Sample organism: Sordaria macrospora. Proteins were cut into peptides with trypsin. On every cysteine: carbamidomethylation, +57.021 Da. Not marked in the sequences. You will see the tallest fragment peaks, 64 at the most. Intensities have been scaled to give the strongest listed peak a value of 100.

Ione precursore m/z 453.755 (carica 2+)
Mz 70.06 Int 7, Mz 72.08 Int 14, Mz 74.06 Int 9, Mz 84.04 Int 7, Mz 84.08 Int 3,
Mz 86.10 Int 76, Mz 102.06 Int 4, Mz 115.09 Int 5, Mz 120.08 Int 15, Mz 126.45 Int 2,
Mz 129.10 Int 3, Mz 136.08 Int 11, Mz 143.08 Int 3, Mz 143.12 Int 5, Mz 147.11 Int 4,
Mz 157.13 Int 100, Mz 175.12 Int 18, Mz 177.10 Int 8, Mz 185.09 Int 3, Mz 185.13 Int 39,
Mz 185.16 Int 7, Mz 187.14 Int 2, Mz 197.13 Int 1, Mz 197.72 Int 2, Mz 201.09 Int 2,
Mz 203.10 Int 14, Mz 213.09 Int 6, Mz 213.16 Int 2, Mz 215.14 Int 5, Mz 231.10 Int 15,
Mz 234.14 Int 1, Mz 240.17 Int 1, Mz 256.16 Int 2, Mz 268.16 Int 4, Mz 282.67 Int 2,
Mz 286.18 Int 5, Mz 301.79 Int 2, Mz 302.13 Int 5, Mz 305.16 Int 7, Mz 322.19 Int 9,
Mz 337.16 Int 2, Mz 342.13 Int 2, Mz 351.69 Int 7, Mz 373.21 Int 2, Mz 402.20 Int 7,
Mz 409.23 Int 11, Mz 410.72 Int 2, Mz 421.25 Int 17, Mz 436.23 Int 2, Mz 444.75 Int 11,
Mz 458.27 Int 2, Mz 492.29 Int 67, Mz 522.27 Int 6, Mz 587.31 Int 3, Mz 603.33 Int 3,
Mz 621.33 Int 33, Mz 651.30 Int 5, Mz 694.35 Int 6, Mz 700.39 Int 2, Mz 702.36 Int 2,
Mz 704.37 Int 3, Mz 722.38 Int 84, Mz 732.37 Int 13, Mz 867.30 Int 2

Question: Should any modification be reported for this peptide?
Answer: Modifications to report: none.

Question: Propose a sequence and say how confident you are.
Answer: ALTEAVFR
ID confidence: 0.99

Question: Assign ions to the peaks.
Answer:
72.08	immonium V
74.06	immonium T
84.04	immonium E-H2O
86.10	immonium L/I
102.06	immonium E
120.08	immonium F
157.13	a2
175.12	y1
185.13	b2
187.14	internal LT-CO
197.13	internal LT-H2O
201.09	internal EA
203.10	internal TE-CO
213.09	internal TE-H2O
215.14	internal LT
231.10	internal TE
268.16	b3-H2O
286.18	b3
302.13	internal TEA
305.16	y2-NH3
409.23	y7-H2O²⁺
421.25	y3
444.75	parent-H2O²⁺
492.29	y4
603.33	y5-H2O
621.33	y5
704.37	y6-H2O
722.38	y6